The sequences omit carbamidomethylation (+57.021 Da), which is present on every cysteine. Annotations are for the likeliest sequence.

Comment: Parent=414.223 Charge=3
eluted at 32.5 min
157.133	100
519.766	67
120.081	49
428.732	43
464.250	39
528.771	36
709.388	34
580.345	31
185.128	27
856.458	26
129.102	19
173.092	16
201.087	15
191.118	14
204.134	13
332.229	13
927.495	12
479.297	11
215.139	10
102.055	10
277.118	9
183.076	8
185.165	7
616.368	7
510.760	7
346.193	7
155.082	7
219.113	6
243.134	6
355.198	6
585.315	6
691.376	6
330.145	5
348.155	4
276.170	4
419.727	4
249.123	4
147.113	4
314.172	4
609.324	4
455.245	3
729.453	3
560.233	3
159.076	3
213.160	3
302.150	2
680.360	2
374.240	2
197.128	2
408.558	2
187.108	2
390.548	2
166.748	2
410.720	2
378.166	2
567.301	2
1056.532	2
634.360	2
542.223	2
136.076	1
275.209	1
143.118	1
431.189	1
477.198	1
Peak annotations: y2 (204.134); y3 (332.229); y4 (479.297); y5 (580.345); y6 (709.388); y6 2+ (355.198); y7 (856.458); y7 2+ (428.732); y8 (927.495); y8 2+ (464.250); y9 (1056.532); y9 2+ (528.771); y10 2+ (585.315); y10 3+ (390.548); b2 (185.128); b3 (314.172); y2-NH3 (187.108); y6-H2O (691.376); y6-H2O 2+ (346.193); y7-H2O 2+ (419.727); y8-H2O 2+ (455.245); y9-H2O 2+ (519.766); b9-NH3 2+ (510.760); a2 (157.133); int(EA-CO) (173.092); int(EA-H2O) (183.076); int(AF-CO) (191.118); int(EA) (201.087); int(LE-CO) (215.139); int(AF) (219.113); int(LE) (243.134); int(TF) (249.123); int(FK) (276.170); int(FE) (277.118); int(EAF-H2O) (330.145); int(EAF) (348.155); int(FET) (378.166); int(EAFE) (477.198); Imm-E (102.055); Imm-F (120.081)
Peptide: ALEAFETFKKG
ID confidence: almost certain
Not ruled out: nothing close
Modified residues: none
Elemental formula: C58H89N13O17
Bonds covered: 9 of 10
Taxon: Homo sapiens
Neutral mass: 1239.647 Da

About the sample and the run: Taxon: Homo sapiens. Sample details: clinical group: histologically normal; time: adult; material: liver; extract: SDS-PAGE gel protein fractionation; method: gel fractionation, LTQ Orbitrap Velos; fraction: 17. The spectra were recorded with HCD fragmentation.